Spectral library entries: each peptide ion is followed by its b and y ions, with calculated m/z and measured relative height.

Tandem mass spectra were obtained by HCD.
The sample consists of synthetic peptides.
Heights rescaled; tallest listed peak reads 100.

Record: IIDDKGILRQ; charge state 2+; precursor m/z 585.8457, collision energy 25
147.076 [60] y1+
227.175 [20] b2+
303.178 [6] y2+
342.202 [12] b3+
357.735 [6] y6++
415.248 [21] y7++
416.262 [7] y3+
457.229 [14] b4+
472.762 [59] y8++
512.811 [26] b9++
529.304 [30] y9++
585.324 [100] b5+
642.346 [5] b6+
714.462 [21] y6+
755.430 [6] b7+
829.489 [16] y7+
944.516 [62] y8+

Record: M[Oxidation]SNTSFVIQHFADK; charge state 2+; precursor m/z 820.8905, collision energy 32
147.113 [39] y1+
235.075 [67] b2+
262.140 [28] y2+
333.177 [37] y3+
349.118 [38] b3+
450.165 [8] b4+
480.245 [65] y4+
617.304 [100] y5+
703.857 [8] y12++
745.363 [41] y6+
858.447 [84] y7+
957.515 [65] y8+
1104.584 [55] y9+
1191.616 [77] y10+
1292.663 [37] y11+
1494.668 [11] b13+

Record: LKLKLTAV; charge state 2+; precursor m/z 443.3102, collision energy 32
118.086 [66] y1+
189.123 [43] y2+
242.186 [62] b2+
290.171 [9] y3+
355.270 [38] b3+
384.771 [9] b7++
386.768 [37] y7++
403.255 [8] y4+
483.365 [11] b4+
531.350 [31] y5+
596.449 [7] b5+
644.434 [100] y6+
697.497 [9] b6+
768.534 [23] b7+
772.529 [35] y7+

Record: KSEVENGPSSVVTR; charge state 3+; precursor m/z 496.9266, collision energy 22
175.119 [7] y1+
188.121 [2] y3++
216.134 [2] b2+
237.655 [7] y4++
276.167 [17] y2+
281.171 [8] y5++
287.148 [2] b5++
345.177 [4] b3+
372.680 [17] b7++
373.214 [64] y7++
375.235 [100] y3+
401.725 [25] y8++
421.206 [4] b8++
444.245 [16] b4+
458.746 [9] y9++
464.722 [6] b9++
474.303 [40] y4+
508.238 [3] b10++
523.267 [2] y10++
557.772 [3] b11++
561.336 [48] y5+
572.801 [44] y11++
648.367 [40] y6+
657.830 [2] b13++
687.331 [13] b6+
744.352 [39] b7+
745.420 [14] y7+
802.442 [4] y8+
916.485 [2] y9+
928.437 [4] b9+
1015.469 [7] b10+
1114.537 [1] b11+

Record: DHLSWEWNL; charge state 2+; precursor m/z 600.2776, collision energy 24
132.102 [63] y1+
246.145 [44] y2+
253.093 [7] b2+
366.177 [10] b3+
432.224 [15] y3+
453.209 [14] b4+
477.709 [10] b7++
534.730 [15] b8++
639.289 [13] b5+
768.331 [100] b6+
954.410 [75] b7+
1068.453 [37] b8+